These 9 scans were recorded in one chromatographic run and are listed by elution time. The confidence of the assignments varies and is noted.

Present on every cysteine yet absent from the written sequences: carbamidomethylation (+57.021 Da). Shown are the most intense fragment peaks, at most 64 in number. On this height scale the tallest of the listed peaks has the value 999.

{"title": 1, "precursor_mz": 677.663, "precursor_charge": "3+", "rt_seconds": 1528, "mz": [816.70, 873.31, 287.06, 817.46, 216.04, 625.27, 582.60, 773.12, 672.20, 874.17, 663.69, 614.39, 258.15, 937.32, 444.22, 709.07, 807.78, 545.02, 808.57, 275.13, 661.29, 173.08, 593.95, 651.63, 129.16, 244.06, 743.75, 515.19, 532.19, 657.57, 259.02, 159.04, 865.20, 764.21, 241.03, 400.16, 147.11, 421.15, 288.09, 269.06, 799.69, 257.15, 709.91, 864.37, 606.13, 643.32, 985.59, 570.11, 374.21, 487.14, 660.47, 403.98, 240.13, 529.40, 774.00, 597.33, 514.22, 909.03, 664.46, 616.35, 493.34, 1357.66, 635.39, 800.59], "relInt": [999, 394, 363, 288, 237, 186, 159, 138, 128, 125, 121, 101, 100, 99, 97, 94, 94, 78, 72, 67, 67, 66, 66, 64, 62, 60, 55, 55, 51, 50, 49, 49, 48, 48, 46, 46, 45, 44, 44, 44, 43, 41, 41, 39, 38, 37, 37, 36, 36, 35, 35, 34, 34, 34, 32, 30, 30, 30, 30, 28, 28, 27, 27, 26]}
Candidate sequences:
1) [Carbamyl]-DGAISQDDEKRQAAEVQK 90%
Monoisotopic mass: 2029.9665 Da; Source protein: Ribosome-recycling factor (frr, A9W4H6); Species: Methylorubrum extorquens
Peaks accounted for: 816.70 = y14++; 873.31 = y15++; 287.06 = b3; 216.04 = b2; 625.27 = y17+++; 582.60 = y15+++; 773.12 = y13++; 258.15 = y2-NH3; 937.32 = y17++; 709.07 = y12++; 807.78 = y14-H2O++ or y14-NH3++; 275.13 = y2; 593.95 = y10++; 159.04 = b1; 400.16 = b4; 147.11 = y1; 269.06 = b3-H2O; 257.15 = y2-H2O; 374.21 = y3; 487.14 = b5; 529.40 = y9++; 597.33 = b6-H2O

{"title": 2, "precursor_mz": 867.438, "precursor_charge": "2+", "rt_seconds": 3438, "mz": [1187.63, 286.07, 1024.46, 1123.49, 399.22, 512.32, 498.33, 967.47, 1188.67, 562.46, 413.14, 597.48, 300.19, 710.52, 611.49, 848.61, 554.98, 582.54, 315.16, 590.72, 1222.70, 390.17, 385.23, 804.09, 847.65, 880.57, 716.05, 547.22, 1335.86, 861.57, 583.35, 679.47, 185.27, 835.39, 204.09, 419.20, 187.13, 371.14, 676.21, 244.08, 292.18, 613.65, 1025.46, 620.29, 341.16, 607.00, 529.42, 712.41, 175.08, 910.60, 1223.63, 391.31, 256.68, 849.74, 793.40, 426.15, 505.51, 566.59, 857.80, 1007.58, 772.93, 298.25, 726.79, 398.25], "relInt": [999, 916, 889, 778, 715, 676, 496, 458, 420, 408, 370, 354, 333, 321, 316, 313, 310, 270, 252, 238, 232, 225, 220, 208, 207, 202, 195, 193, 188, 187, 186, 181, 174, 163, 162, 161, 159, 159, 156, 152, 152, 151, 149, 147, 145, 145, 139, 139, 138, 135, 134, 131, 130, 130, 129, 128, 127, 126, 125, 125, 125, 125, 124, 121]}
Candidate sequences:
1) VDALIVVGSSNSSN[Deamidated]SQR 75%
2) VDALIVVGSSNSSNSQ[Deamidated]R 20%
Source protein: 4-hydroxy-3-methylbut-2-enyl diphosphate reductase (ispH, A0A1P8QTY5); Species: Methylorubrum extorquens
Peaks accounted for for the leading candidate: 286.07 = b3; 1024.46 = y10; 1123.49 = y11; 399.22 = b4; 512.32 = b5; 967.47 = y9; 562.46 = y11++; 710.52 = b7; 611.49 = b6; 1222.70 = y12; 390.17 = y3; 679.47 = y6; 187.13 = a2; 1025.46 = y10 isotope; 175.08 = y1; 1223.63 = y12 isotope; 793.40 = y7

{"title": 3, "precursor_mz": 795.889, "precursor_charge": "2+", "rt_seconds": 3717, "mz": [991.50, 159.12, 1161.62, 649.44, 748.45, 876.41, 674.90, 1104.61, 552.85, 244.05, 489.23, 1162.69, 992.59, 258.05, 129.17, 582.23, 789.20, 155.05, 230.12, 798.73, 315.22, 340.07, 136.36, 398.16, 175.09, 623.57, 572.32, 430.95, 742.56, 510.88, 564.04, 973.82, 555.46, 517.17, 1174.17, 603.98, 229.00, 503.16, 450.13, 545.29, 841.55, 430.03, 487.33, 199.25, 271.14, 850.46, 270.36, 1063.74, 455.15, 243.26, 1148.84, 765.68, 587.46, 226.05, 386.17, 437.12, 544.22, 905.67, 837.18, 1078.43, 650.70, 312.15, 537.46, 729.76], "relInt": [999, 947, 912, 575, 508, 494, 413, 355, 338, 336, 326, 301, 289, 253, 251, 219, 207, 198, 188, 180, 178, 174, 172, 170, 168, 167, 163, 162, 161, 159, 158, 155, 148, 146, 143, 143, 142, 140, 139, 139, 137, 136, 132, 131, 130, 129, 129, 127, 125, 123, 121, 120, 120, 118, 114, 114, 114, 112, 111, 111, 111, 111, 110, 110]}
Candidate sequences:
1) ATAWGLN[Deamidated]QVCGSGLR 98%
Monoisotopic mass: 1589.7620 Da
Peaks accounted for: 991.50 = y9; 159.12 = immonium W; 1161.62 = y11; 649.44 = y6; 748.45 = y7; 876.41 = y8; 1104.61 = y10; 552.85 = y10++; 244.05 = b3; 489.23 = y5; 1162.69 = y11 isotope; 992.59 = y9 isotope; 582.23 = b6-H2O; 155.05 = b2-H2O; 175.09 = y1; 430.03 = b4 or y8-H2O++; 487.33 = b5; 271.14 = y2-NH3; 226.05 = b3-H2O

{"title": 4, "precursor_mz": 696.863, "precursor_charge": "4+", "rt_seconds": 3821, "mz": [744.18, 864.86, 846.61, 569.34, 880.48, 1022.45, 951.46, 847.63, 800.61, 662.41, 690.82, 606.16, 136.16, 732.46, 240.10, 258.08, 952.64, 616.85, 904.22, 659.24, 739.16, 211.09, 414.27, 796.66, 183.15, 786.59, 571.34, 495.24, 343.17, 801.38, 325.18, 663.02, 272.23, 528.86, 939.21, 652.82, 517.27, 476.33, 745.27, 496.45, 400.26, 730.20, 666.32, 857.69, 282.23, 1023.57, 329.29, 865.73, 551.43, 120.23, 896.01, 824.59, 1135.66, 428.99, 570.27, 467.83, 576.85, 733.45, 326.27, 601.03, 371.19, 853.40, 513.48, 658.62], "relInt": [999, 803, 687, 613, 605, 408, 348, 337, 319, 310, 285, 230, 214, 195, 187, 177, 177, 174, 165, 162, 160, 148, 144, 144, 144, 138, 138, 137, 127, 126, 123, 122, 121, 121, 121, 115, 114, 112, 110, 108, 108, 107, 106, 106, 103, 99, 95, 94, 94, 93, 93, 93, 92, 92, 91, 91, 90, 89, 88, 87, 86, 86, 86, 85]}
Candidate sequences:
1) AAADHLLEHHDIYIQPINYPTVPR via the M+1 peak 98%
Monoisotopic mass: 2782.4191 Da
Peaks accounted for: 744.18 = b13++; 864.86 = b15++; 846.61 = y7; 569.34 = y5; 847.63 = y7 isotope; 800.61 = b14++; 662.41 = b12++; 606.16 = b11++; 136.16 = immonium Y; 732.46 = y6; 272.23 = y2; 528.86 = y9++; 857.69 = y21+++; 329.29 = b4; 551.43 = y5-H2O or a6; 570.27 = y5 isotope; 733.45 = y6 isotope; 371.19 = y3

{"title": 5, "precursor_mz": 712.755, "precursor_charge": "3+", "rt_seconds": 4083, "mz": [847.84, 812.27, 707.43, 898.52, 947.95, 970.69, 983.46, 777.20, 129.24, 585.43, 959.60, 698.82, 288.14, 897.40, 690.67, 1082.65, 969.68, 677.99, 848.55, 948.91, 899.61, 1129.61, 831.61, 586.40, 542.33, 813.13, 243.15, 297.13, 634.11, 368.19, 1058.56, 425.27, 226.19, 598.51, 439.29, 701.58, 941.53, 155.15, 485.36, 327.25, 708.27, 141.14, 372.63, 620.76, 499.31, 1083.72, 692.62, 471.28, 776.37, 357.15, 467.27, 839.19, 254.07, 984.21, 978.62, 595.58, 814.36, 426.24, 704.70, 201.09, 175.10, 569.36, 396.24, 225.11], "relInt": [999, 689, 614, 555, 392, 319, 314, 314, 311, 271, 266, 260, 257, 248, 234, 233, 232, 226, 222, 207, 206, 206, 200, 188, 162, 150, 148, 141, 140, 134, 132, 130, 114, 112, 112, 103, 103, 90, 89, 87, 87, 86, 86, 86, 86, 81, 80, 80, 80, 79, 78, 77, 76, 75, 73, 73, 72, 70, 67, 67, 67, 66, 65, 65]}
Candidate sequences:
1) K[Carbamyl]ATVAAGDLALIAGQKPVITR 55%
2) [Carbamyl]-KATVAAGDLALIAGQKPVITR 30%
Source protein: Large ribosomal subunit protein uL5 (rplE, A0A1S1P4W9); Species: Methylorubrum extorquens
Peaks accounted for for the leading candidate: 847.84 = y17++; 812.27 = y16++; 898.52 = y8; 947.95 = y19++; 983.46 = y20++; 585.43 = y5 or b6; 897.40 = y18++; 690.67 = y13++; 1082.65 = y10; 969.68 = y9; 899.61 = y8 isotope; 243.15 = b2; 634.11 = y12++; 425.27 = b4-H2O; 226.19 = b2-NH3; 598.51 = y11++ or y18+++; 941.53 = b10; 485.36 = y9++; 327.25 = b3-NH3; 499.31 = y14+++; 1083.72 = y10 isotope; 357.15 = y6++; 175.10 = y1; 225.11 = b2-H2O

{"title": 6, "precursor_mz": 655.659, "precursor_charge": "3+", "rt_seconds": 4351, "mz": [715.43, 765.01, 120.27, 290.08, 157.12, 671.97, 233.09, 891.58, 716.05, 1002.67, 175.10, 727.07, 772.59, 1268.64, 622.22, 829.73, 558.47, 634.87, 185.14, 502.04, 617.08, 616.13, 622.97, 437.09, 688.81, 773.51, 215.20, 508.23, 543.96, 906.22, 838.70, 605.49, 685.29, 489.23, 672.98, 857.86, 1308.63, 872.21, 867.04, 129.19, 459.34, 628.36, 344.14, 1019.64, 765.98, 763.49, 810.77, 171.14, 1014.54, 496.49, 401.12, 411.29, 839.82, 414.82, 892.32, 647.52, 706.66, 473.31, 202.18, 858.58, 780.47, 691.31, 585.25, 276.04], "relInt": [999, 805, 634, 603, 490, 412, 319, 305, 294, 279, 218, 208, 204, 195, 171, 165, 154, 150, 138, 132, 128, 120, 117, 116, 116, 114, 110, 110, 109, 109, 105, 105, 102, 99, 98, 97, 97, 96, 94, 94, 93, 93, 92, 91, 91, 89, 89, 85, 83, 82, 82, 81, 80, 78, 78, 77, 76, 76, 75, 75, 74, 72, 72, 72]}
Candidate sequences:
1) [Formyl]-GFGFVSVNDGGKDVFVHR 80%
Peaks accounted for: 715.43 = y13++; 765.01 = y14++; 120.27 = immonium F; 290.08 = b3; 157.12 = y1-H2O; 671.97 = y12++; 233.09 = b2; 175.10 = y1; 772.59 = y6; 622.22 = y11++; 558.47 = y4; 437.09 = b4; 773.51 = y6 isotope; 215.20 = b2-H2O; 508.23 = y9++ or a5; 838.70 = y15++; 1308.63 = b13; 867.04 = y16++; 1014.54 = y9; 411.29 = y3

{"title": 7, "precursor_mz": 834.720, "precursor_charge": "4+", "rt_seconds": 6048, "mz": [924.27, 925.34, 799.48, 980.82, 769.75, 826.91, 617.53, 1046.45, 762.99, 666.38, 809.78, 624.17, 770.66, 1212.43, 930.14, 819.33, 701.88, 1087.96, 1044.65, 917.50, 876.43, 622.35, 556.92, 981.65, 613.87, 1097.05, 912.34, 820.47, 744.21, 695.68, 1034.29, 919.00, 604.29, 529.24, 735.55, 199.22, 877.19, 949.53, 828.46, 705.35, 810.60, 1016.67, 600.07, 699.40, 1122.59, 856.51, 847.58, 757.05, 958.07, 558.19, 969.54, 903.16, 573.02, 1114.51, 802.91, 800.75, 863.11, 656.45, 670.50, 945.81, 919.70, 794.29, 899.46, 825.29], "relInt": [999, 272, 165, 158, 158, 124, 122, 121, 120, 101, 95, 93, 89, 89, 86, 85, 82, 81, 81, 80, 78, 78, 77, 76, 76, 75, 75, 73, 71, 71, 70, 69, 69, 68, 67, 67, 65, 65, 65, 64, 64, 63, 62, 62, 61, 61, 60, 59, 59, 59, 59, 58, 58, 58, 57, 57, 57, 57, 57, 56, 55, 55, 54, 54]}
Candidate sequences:
1) GREETLLIGSSTMLPLVQALIPGVQTTTRPR via the M+1 peak 85%
Monoisotopic mass: 3333.8442 Da
Peaks accounted for: 924.27 = y17++; 799.48 = b7; 980.82 = y18++; 769.75 = y14++; 1046.45 = y19++ or b20-H2O++; 1212.43 = y23++; 819.33 = y15++; 529.24 = y4; 969.54 = b9; 899.46 = b17++

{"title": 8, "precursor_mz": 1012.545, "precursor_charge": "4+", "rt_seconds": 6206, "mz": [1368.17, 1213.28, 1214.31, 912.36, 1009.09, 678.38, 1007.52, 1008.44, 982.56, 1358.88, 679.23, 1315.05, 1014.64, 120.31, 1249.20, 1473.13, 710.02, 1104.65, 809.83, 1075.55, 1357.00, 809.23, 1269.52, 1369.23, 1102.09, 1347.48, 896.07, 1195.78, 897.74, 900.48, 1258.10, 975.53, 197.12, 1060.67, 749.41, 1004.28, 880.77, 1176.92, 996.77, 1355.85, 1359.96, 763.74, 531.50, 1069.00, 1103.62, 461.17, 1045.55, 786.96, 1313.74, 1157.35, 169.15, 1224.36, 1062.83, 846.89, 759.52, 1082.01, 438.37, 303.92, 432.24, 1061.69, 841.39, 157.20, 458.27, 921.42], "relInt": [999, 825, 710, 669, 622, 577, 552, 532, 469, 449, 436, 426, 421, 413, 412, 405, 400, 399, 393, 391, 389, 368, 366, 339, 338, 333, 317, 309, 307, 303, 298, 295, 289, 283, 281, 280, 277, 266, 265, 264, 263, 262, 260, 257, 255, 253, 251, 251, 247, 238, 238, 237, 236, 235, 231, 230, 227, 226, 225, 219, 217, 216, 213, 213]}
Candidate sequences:
1) [Carbamyl]-IFAGVDVTKEPIPVLPTVHYNMGGIPTNFHGEVLTLK 35%
Peaks accounted for: 1368.17 = y25++; 1213.28 = y22++; 912.36 = y25+++; 678.38 = y12++; 982.56 = y27+++; 120.31 = immonium F; 1473.13 = y27++; 809.23 = y22+++; 1269.52 = y23++; 1355.85 = y12; 763.74 = y14++; 531.50 = b5; 1103.62 = b10; 1313.74 = b12; 846.89 = y23+++; 759.52 = y7; 303.92 = b2; 432.24 = b4; 157.20 = b1

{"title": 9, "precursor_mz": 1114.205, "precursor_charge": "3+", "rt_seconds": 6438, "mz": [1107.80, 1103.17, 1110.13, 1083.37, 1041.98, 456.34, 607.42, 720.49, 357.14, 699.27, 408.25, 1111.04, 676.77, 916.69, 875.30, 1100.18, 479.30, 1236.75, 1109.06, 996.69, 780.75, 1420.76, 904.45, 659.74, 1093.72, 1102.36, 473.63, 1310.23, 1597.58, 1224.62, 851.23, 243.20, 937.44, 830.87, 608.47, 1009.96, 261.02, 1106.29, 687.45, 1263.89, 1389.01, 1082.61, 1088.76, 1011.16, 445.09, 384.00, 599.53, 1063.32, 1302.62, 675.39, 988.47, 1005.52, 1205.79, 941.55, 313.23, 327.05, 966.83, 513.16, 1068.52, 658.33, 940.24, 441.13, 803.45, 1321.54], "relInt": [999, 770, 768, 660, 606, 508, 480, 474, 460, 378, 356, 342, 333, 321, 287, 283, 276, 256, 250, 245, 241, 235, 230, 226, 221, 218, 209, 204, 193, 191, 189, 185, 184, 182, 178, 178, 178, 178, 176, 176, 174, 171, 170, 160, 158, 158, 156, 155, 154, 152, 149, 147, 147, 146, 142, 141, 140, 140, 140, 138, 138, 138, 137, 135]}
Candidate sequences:
1) [Carbamyl]-ALEVAEEKEAMAQFGSADSGASLGDILGAAFNK 30%
Peaks accounted for: 1103.17 = b22-H2O++; 456.34 = b4; 607.42 = y6; 720.49 = y7; 357.14 = b3; 408.25 = y3; 479.30 = y4; 1420.76 = y15; 243.20 = y2-H2O; 608.47 = y6 isotope; 1005.52 = y10; 1205.79 = y12 or y25-H2O++; 1068.52 = b21++; 658.33 = b12++

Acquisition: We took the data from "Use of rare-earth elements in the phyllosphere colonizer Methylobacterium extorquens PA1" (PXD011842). The origin of the sample is Methylorubrum extorquens PA1. Cells lysed in 8 M urea by sonication, reduced with TCEP, alkylated with iodoacetamide, trypsin-digested, C18-desalted; nanoLC on a 50 cm EASY-Spray C18 column, Orbitrap Fusion DDA top-speed with HCD and ion-trap MS2. Proteins were digested with trypsin. MS instrument: Orbitrap Fusion | fragmentation: HCD. Fragments were measured at unit resolution, so match them within 0.5 m/z.